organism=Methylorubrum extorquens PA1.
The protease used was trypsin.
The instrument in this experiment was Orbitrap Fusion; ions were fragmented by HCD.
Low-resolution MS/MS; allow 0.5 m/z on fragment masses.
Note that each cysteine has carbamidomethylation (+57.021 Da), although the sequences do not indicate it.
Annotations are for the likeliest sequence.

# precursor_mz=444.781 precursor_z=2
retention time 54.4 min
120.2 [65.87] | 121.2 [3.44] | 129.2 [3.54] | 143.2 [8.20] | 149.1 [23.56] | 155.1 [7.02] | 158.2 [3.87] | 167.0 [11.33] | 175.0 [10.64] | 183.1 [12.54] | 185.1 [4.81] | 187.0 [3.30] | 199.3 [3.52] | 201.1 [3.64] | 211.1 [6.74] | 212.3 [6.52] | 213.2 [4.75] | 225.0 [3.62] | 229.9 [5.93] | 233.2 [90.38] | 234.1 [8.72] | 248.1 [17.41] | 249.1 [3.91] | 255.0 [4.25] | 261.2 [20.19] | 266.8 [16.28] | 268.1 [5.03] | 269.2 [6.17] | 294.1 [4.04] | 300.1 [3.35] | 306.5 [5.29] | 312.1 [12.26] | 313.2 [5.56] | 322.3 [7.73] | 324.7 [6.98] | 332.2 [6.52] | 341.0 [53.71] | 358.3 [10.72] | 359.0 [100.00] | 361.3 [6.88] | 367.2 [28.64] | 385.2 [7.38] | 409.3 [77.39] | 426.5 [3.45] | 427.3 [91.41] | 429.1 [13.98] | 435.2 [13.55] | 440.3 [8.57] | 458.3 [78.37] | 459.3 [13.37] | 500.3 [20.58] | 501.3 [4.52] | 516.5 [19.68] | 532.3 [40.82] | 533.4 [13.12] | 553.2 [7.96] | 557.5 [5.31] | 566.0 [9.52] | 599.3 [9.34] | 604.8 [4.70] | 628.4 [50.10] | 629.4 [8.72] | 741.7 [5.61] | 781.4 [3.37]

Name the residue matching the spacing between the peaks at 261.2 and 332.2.
Observed 71.0, residue mass 71.0, matched to alanine (A).

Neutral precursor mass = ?
Neutral mass = 2 × (m/z − 1.00728) = 887.547 Da.

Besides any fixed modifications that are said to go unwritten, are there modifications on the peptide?
Nope.

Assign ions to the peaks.
- 248.1: y2
- 361.3: y3
- 458.3: y4
- 557.5: y5
- 628.4: y6
- 261.2: b2
- 332.2: b3
- 440.3: y4-H2O
- 233.2: a2
- 500.3: a5
- 459.3: y4 M+1
- 629.4: y6 M+1

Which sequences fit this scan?
FIAVPLTK [0.99]